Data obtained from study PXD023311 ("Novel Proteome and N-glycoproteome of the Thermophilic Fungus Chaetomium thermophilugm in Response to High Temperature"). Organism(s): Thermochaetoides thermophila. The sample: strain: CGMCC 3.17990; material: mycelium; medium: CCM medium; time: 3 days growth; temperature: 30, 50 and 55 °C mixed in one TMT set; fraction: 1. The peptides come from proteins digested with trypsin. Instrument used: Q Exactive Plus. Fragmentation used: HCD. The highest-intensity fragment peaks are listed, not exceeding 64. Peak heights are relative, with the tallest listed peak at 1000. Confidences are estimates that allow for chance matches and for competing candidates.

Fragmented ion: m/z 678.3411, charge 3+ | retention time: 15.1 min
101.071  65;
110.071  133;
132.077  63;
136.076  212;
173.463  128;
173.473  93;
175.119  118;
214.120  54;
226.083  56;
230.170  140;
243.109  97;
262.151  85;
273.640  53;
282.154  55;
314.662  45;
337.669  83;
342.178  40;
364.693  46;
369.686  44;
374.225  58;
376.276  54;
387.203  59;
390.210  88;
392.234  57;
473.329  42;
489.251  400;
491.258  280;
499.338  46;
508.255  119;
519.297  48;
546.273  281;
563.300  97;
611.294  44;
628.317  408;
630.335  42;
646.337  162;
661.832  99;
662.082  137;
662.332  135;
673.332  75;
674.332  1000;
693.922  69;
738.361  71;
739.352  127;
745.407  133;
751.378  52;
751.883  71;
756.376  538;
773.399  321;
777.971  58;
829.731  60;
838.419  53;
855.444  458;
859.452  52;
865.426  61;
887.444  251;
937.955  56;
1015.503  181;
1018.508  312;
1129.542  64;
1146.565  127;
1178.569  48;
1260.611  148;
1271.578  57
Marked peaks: y1 (175.119), y2 (262.151), y3 (390.210), y4 (491.258), y5 (628.317), y5(2+) (314.662), y6 (756.376), y7 (855.444), y8 (1018.508), y9 (1146.565), y10 (1260.611), b2 (374.225), b3 (489.251), b4 (546.273), b5 (674.332), b6 (773.399), b7 (887.444), b8 (1015.503), b9 (1178.569), y5-NH3 (611.294), y6-H2O (738.361), y6-NH3 (739.352), y6-H2O(2+) (369.686), y7-NH3 (838.419), y9-NH3 (1129.542), a5 (646.337), a6 (745.407), a7 (859.452), int. VN (214.120), int. NQ (243.109), int. QVN (342.178), immonium Q (101.071), immonium H (110.071), immonium Y (136.076), tag ion (230.170)
Candidate peptides:
- [+229.1629]-GSN[+0.9840]GQVNQYVQHTQSR: 99%
Chemical formula: C81[13C]4H134N27[15N]O30
Explained intensity: 76%
Backbone bonds with an ion: 14 of 15
From protein: LisH domain-containing protein (CTHT_0047260, G0S9V0)